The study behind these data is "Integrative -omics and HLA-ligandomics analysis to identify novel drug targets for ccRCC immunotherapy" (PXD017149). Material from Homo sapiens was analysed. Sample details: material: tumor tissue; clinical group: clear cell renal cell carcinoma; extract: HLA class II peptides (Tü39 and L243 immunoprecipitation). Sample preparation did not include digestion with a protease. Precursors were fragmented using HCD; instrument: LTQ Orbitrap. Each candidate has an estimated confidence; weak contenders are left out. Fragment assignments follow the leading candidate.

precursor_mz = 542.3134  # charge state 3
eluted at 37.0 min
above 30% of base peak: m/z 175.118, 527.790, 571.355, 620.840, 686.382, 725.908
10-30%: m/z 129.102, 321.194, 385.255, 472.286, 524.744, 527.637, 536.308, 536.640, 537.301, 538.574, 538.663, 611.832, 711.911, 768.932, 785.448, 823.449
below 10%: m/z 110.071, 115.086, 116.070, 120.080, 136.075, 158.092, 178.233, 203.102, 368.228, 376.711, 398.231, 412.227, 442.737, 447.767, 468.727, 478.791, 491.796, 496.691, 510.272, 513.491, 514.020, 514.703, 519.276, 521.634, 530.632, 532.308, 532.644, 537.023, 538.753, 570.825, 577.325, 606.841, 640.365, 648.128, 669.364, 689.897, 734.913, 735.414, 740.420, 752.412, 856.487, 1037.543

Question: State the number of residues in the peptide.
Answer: Peptide length = 15 residues.

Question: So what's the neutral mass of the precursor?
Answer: 1623.918 Da, i.e. (m/z − 1.00728) × 3.

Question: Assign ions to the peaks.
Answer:
  175.118 y1 +R
  385.255 y3 +PL
  472.286 y4 +S
  571.355 y5 +V
  686.382 y6 +D
  785.448 y7 +V
  856.487 y8 +A
  570.825 y10++ +RQ
  321.194 b6++
  527.790 b10++
  577.325 b11++ +V
  620.840 b12++ +S
  669.364 b13++ +P
  725.908 b14++ +L
  158.092 y1-NH3
  368.228 y3-NH3
  640.365 y11-NH3++
  689.897 y12-NH3++
  740.420 y13-NH3++
  768.932 y14-NH3++
  752.412 b7-NH3
  376.711 b7-NH3++
  823.449 b8-NH3
  412.227 b8-NH3++
  1037.543 b10-NH3
  519.276 b10-NH3++
  611.832 b12-H2O++
  536.308 precursor-H2O+++
  536.640 precursor-NH3+++

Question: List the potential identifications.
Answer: AGTVRRQAVDVSPLR
Conf.: 99%
Other candidates: none in contention